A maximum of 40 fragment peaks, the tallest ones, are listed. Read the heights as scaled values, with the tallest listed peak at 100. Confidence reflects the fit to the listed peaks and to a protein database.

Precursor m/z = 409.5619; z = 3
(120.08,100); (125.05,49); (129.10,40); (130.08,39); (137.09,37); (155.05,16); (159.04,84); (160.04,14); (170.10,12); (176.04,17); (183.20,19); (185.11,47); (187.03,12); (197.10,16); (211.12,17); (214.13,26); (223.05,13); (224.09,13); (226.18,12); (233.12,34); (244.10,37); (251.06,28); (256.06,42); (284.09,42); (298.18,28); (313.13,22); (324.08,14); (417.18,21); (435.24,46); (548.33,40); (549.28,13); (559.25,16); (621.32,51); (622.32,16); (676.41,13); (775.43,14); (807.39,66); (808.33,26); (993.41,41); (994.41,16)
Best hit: K[Label:13C(6)15N(2)]PWWWHLR[Label:13C(6)15N(4)] (prob. 99%)
PTMs: a heavy SILAC label on K1 and a heavy SILAC label on R8
Elemental formula: C50[13C]12H81N11[15N]6O9
Precursor error: +0.9 ppm
Matched intensity: 38%
Neutral mass: 1225.664 Da
Residues whose order the peaks leave open: K1-P2
What each peak is:
| m/z | ion |
|---|---|
| 159.04 | imm W |
| 185.11 | y1 |
| 211.12 | b3 2+ |
| 298.18 | y2 |
| 417.18 | y3-H2O |
| 435.24 | y3 |
| 621.32 | y4 |
| 622.32 | y4 iso1 |
| 807.39 | y5 |
| 808.33 | y5 iso1 |
| 993.41 | y6 |
| 994.41 | y6 iso1 |

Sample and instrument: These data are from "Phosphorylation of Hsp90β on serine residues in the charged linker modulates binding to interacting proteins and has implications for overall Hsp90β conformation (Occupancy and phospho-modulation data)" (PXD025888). This one is from Homo sapiens. For these measurements the instrument was Orbitrap Fusion. Low-resolution MS/MS; allow 0.5 m/z on fragment masses.